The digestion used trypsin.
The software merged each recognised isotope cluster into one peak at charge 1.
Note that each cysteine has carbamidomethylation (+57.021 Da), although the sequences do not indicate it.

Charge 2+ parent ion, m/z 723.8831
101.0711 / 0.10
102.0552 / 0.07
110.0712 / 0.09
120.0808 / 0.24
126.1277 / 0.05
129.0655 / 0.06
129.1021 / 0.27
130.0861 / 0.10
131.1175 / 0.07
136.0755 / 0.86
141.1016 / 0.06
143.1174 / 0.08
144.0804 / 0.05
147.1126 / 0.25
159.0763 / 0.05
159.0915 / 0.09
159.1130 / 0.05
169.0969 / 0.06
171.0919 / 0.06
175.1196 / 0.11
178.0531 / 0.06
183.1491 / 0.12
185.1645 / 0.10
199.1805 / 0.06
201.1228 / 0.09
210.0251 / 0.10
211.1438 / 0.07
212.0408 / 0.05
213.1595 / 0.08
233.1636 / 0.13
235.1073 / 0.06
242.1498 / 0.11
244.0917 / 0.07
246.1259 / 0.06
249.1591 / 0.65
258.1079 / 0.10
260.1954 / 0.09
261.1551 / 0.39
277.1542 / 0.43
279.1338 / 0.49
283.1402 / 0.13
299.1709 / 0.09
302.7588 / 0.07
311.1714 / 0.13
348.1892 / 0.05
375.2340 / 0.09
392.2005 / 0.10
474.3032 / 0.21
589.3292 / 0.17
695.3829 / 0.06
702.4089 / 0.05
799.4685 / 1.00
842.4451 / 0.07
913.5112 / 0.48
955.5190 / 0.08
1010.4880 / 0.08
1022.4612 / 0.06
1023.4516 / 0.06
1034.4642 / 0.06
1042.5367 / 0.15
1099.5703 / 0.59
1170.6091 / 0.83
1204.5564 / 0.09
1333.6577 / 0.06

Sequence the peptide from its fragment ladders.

Precursor m/z 723.8831 at 2+ works out to 1445.752 Da neutral mass.

y series, C-terminal residue first, counted from water plus a proton (19.018):
y1 175.1196: +156.1018 = R
y3 375.2340: +200.1144 = tentatively L/I + S, or T + V, order unknown
y4 474.3032: +99.0692 = V
y5 589.3292: +115.0260 = D
y6 702.4089: +113.0797 = L/I
y7 799.4685: +97.0596 = P
y8 913.5112: +114.0427 = N
y9 1042.5367: +129.0255 = E
y10 1099.5703: +57.0336 = G
y11 1170.6091: +71.0388 = A
y12 1333.6577: +163.0486 = Y
Difference between MH+ and the last y ion: 113.10 = L/I

b ladder, starting at 1.007 for a proton, read from the N-terminus:
b2 277.1542: +276.1469 = tentatively L/I + Y, order unknown
b3 348.1892: +71.0350 = A

What the steps support is LYAGENPLDV[200.1144]R; they leave the rest open. I and L are not distinguished.

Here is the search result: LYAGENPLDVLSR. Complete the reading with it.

- LS: calculated 200.116, observed 200.1144
Its calculated mass is 1445.751 Da, and the precursor gives 1445.752.

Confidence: confident, 99%
Marked peaks: 175.1196 [y1], 375.2340 [y3], 474.3032 [y4], 589.3292 [y5], 702.4089 [y6], 799.4685 [y7], 913.5112 [y8], 1042.5367 [y9], 1099.5703 [y10], 1170.6091 [y11], 1333.6577 [y12], 277.1542 [b2], 348.1892 [b3], 249.1591 [a2], 101.0711 [int. AG-CO], 129.0655 [int. AG], 183.1491 [int. PL-CO], 185.1645 [int. VL-CO], 201.1228 [int. LS], 211.1438 [int. PL], 213.1595 [int. VL], 235.1073 [int. YA], 244.0917 [int. EN], 258.1079 [int. AGE], 102.0552 [immonium E], 136.0755 [immonium Y]